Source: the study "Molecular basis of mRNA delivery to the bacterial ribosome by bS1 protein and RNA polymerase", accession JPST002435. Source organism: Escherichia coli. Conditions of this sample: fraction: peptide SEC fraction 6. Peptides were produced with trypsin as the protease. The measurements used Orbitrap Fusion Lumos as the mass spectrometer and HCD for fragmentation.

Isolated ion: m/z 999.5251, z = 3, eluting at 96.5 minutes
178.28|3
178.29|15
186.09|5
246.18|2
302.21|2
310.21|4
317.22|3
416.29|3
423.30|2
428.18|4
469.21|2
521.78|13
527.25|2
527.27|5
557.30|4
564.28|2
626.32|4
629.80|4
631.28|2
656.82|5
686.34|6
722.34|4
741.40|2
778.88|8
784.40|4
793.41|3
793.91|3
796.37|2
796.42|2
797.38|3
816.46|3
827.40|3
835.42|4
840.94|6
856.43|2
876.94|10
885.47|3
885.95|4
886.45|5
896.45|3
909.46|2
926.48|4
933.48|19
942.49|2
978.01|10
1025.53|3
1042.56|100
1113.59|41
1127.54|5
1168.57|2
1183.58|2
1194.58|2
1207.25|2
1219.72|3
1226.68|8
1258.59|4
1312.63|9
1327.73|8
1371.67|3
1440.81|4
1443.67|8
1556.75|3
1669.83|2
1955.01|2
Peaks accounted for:
246.18 → y2 +VK
317.22 → y3 +A
416.29 → y4 +V
816.46 → y8
1042.56 → y10 +PE
521.78 → y10++
1113.59 → y11 +A
557.30 → y11++
1226.68 → y12 +L
1327.73 → y13 +T
1440.81 → y14 +L
186.09 → b2 +GQ
527.27 → b5 +PML
926.48 → b9
1183.58 → b12 +DAA
1312.63 → b13 +E
1443.67 → b14 +M
1556.75 → b15 +I
1669.83 → b16 +L
1955.01 → b19 +TLA
1025.53 → y10-NH3
796.37 → b8-NH3
909.46 → b9-NH3
Call: GQPMLNTAIDAAEMILTLAPETNGQVAVK (99%)
Calculated mass: 2995.5358 Da | Error: +5.9 ppm | Backbone bonds with an ion: 15 of 28 | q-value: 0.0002 | Source protein: Respiratory nitrate reductase 1 alpha chain (narG, P09152) | Location: 942-970 | Measured neutral mass: 2995.553 Da